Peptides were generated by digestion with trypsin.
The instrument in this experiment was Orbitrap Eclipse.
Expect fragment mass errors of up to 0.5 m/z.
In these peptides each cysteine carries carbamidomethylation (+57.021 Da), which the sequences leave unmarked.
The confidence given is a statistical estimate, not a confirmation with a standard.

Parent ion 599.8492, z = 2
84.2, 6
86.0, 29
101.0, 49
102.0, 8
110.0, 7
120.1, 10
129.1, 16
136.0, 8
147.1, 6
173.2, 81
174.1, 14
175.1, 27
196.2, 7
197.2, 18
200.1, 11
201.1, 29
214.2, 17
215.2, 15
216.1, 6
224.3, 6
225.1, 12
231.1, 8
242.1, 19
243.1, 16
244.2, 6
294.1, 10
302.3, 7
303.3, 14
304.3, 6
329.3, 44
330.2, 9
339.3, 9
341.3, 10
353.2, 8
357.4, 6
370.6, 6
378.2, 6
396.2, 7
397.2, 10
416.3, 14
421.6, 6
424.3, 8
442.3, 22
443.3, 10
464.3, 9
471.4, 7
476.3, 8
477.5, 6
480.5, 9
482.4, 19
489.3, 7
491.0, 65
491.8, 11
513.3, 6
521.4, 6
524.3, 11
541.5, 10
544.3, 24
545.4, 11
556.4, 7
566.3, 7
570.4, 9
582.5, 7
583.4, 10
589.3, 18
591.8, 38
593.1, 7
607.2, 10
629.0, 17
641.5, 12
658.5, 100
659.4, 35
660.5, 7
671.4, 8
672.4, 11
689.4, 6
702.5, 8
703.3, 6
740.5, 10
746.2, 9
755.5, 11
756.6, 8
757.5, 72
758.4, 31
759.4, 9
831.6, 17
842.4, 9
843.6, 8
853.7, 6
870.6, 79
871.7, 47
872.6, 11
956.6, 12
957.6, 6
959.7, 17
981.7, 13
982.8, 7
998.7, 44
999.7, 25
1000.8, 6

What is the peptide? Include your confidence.
SLQLVNQLQR (confident, 99%)

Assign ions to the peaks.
[(86.0, "imm. L/I"), (173.2, "a2"), (175.1, "y1"), (201.1, "b2"), (303.3, "y2"), (329.3, "b3"), (416.3, "y3"), (424.3, "b4-H2O"), (442.3, "b4"), (524.3, "b5-NH3"), (541.5, "b5"), (544.3, "y4"), (545.4, "y4 isotope"), (556.4, "y9++"), (591.8, "precursor-NH3++"), (658.5, "y5"), (659.4, "y5 isotope"), (755.5, "a7"), (757.5, "y6"), (758.4, "y6 isotope"), (870.6, "y7"), (871.7, "y7 isotope"), (998.7, "y8"), (999.7, "y8 isotope")]

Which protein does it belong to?
Transmembrane protein (TGME49_320720, A0A125YJ18), residues 92 to 101.

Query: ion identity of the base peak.
The ion observed at m/z 658.5 is y5. It represents the last 5 residues (NQLQR), charge 1+.

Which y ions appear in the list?
y1, y2, y3, y4, y5, y6, y7, y8 and y9.